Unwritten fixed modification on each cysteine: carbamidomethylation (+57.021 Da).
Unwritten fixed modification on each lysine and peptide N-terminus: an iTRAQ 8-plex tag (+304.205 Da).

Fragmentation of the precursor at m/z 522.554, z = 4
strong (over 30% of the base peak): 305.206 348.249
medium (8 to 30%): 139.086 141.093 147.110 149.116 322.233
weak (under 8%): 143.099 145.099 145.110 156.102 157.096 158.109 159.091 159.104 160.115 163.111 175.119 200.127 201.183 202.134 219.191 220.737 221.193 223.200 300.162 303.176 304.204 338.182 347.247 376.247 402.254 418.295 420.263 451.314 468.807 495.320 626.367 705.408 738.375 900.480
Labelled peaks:
mz,ion
451.314,y1
468.807,b3²⁺
626.367,b5²⁺
159.091,W immonium
Likeliest peptide: KAQWEAEGQK (confidence 0.90)
Modifications: only the fixed ones
Matched intensity: 2%
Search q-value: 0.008
Neutral mass: 2086.187 Da
Stretches of unproven order: K1-Q3, W4-E5, A6-Q9

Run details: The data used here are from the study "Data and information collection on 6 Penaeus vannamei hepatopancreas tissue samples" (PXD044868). The material is from Penaeus vannamei. The enzyme used for digestion was trypsin. Mass spectrometer: Q Exactive HF.